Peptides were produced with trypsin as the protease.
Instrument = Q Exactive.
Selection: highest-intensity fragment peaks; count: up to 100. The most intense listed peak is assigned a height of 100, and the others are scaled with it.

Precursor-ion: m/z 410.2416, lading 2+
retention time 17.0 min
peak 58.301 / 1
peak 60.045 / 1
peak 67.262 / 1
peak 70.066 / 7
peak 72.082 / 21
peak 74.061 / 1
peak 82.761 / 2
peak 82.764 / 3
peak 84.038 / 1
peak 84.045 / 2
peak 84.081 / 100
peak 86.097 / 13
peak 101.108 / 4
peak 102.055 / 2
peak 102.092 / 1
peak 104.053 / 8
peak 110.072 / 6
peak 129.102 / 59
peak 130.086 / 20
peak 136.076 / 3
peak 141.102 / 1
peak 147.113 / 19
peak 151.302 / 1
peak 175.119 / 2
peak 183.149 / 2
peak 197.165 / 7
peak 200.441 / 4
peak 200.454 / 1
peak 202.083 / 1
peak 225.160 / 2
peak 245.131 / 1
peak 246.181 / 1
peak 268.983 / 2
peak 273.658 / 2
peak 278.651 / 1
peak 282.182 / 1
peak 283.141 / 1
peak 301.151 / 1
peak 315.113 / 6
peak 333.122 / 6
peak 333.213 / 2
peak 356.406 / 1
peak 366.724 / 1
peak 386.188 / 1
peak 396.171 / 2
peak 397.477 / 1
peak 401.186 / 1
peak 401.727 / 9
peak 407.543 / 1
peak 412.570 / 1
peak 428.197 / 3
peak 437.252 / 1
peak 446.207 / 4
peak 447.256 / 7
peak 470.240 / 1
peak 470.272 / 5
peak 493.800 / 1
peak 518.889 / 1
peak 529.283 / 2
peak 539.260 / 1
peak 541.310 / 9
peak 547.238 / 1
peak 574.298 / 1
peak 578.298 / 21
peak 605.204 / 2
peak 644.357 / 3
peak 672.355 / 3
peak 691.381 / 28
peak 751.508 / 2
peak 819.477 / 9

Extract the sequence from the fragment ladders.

Converting the precursor at m/z 410.2416 (2+) to neutral mass gives 818.469 Da.

We read the y series from the C-terminus, starting from water plus a proton (19.018):
y1 147.113: +128.095 = K
y2 246.181: +99.068 = V
y3 333.213: +87.032 = S
y4 447.256: +114.043 = N
y5 578.298: +131.042 = M
y6 691.381: +113.083 = L/I
How far from the last y ion to MH+? 128.09 = K

matched_peptide = KLMNSVK; calculated_mass = 818.468 Da. The masses do not tell L from I, so that choice is not read from the ladders.

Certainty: 99%
Ions assigned: 60.045: immonium S | 72.082: immonium V | 84.081: immonium K-17 | 86.097: immonium L/I | 101.108: a1 | 104.053: immonium M | 129.102: y1-18 | 130.086: y1-17 | 147.113: y1 | 225.160: b2-17 | 246.181: y2 | 278.651: b5-18^2 | 283.141: int NSV-18 | 301.151: int NSV | 315.113: int MNS-18 | 333.122: int MNS | 333.213: y3 | 401.727: p-17^2 | 446.207: int LMNS | 447.256: y4 | 470.240: b4-17 | 574.298: b5 | 578.298: y5 | 691.381: y6 | 819.477: p